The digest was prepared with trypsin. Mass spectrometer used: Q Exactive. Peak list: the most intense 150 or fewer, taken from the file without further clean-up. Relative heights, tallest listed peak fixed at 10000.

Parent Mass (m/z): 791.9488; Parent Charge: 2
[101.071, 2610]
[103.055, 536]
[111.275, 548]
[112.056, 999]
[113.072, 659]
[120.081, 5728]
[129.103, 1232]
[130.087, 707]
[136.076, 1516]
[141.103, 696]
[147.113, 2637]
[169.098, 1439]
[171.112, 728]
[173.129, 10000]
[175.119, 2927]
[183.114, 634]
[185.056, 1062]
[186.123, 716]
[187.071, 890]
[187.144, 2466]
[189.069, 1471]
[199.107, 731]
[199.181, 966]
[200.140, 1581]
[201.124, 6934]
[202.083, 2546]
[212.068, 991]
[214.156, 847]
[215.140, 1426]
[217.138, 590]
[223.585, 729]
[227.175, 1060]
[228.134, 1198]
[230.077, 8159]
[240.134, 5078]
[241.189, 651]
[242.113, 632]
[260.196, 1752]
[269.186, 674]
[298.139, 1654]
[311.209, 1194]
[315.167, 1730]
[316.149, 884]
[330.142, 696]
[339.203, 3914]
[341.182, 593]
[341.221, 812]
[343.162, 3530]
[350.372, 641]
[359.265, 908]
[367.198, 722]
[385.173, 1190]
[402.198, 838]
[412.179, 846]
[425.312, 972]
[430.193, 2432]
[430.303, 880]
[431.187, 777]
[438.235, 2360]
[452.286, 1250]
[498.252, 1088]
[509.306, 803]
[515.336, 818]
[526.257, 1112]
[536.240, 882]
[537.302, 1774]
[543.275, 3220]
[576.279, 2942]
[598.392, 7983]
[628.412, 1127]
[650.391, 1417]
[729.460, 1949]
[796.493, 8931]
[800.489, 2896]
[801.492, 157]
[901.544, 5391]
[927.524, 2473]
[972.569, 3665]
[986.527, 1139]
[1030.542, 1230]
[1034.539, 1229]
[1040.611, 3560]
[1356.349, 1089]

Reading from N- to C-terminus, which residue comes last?
Lysine, symbol K.

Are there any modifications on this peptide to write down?
No.

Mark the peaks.
147.113: y1 | 260.196: y2 | 359.265: y3 | 430.303: y4 | 598.392: y6 | 796.493: y8 | 1040.611: y10 | 201.124: b2 | 316.149: b3 | 430.193: b4 | 543.275: b5 | 129.103: y1-H2O | 130.087: y1-NH3 | 341.221: y7-H2O 2+ | 183.114: b2-H2O | 298.139: b3-H2O | 412.179: b4-H2O | 173.129: a2 | 402.198: a4 | 240.134: PAA internal | 339.203: PAAV internal | 341.182: TPAA internal | 343.162: IDN internal | 367.198: PTPA internal | 438.235: PTPAA internal | 452.286: PAAVL internal | 537.302: PTPAAV internal

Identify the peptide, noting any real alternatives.
SIDNILMPTPAAVLK (confidence 99%)